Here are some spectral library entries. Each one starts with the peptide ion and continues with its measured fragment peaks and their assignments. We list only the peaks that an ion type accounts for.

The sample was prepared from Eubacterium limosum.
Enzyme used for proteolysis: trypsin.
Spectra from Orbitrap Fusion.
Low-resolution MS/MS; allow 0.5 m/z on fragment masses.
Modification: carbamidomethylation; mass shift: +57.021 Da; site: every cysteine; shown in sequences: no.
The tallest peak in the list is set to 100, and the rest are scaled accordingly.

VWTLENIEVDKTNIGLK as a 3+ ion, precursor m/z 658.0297
258.17[5] = a(2),
286.16[18] = b(2),
315.25[40] = b(5)++,
387.21[8] = b(3),
652.16[57] = precursor-H2O+++,
672.37[5] = y(12)++,
737.13[30] = y(13)++,
793.68[31] = y(14)++,
835.24[16] = y(15)-H2O++,
843.95[100] = y(15)++,
913.29[25] = b(16)++,
937.36[13] = y(16)++
P(correct): 99%